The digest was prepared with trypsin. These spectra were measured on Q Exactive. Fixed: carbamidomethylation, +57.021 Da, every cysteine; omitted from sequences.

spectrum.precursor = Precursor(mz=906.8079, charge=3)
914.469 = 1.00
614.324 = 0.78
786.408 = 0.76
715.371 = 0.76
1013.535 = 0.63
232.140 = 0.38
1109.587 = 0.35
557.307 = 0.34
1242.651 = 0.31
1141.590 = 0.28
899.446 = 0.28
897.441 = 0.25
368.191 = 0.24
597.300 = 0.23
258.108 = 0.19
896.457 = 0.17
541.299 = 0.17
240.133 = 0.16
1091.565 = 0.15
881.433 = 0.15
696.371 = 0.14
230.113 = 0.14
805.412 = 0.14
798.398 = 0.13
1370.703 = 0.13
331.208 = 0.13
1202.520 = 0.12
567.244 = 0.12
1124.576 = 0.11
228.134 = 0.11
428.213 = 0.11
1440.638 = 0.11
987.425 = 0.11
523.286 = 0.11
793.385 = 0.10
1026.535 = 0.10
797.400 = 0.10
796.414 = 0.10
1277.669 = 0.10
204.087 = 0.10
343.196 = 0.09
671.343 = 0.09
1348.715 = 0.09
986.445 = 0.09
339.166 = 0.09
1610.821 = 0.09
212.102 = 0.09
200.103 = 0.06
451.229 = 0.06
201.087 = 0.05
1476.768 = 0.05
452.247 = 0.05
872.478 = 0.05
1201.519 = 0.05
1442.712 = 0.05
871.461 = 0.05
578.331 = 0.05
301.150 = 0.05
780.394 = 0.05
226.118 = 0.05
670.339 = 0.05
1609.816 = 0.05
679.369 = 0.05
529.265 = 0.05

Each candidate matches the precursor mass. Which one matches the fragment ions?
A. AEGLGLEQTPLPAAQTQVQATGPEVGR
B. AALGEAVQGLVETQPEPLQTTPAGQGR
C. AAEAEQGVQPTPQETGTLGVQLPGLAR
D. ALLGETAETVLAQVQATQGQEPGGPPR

Candidate A.

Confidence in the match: almost certain
Peak labels: 914.469 y9, 614.324 y6, 786.408 y8, 715.371 y7, 1013.535 y10, 232.140 y2, 1109.587 b11, 557.307 y5, 1242.651 y12, 1141.590 y11, 899.446 b9, 897.441 y9-NH3, 368.191 internal PAAQ, 597.300 y6-NH3, 258.108 b3, 896.457 y9-H2O, 541.299 b6, 240.133 internal PAA, 1091.565 b11-H2O, 881.433 b9-H2O, 230.113 a3, 805.412 y16²⁺, 798.398 b8, 1370.703 y13, 331.208 y3, 1124.576 y11-NH3, 228.134 internal QV, 428.213 b5, 523.286 b6-H2O, 796.414 y16-H2O²⁺, 1277.669 b13, 1348.715 b14, 1610.821 y16 M+1, 200.103 internal AQ, 201.087 b2, 1476.768 b15, 578.331 internal PLPAAQ, 301.150 internal AQT, 780.394 b8-H2O, 670.339 b7, 1609.816 y16